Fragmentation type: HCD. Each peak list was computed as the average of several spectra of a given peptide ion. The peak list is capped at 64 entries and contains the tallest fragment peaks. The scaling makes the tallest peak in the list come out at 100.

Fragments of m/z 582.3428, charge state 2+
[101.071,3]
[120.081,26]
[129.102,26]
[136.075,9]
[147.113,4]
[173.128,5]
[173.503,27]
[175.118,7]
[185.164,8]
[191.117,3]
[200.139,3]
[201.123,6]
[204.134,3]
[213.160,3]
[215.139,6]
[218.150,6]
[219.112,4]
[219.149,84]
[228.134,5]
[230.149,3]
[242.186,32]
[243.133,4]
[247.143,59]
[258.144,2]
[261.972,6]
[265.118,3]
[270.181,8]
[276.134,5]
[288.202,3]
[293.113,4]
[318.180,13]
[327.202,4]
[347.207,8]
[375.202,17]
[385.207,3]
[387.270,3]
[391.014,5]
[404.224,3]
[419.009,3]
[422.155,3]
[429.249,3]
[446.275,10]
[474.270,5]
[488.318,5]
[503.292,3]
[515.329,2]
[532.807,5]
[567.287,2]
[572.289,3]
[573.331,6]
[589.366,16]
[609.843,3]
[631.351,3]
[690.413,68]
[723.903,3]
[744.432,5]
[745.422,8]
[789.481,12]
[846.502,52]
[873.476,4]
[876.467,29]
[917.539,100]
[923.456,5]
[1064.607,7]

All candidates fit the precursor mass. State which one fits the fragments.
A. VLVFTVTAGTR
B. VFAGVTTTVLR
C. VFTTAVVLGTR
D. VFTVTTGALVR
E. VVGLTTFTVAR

It's B: VFAGVTTTVLR. b and y ions matched: 5 for A, 15 for B, 6 for C, 7 for D and 4 for E.

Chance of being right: 99%
Peak assignments: 120.08 imm F | 173.13 internal-VT-CO | 175.12 y1 | 185.16 internal-VL-CO | 191.12 internal-FA-CO | 201.12 internal-VT | 213.16 internal-VL | 219.11 internal-FA | 219.15 a2 | 228.13 internal-AGV | 247.14 b2 | 258.14 internal-GVT | 276.13 internal-FAG | 288.20 y2 | 318.18 b3 | 347.21 a4 | 375.20 b4 | 387.27 y3 | 446.28 a5 | 474.27 b5 | 488.32 y4 | 532.81 y10++ | 573.33 prec-H2O++ | 589.37 y5 | 690.41 y6 | 789.48 y7 | 846.50 y8 | 917.54 y9 | 1064.61 y10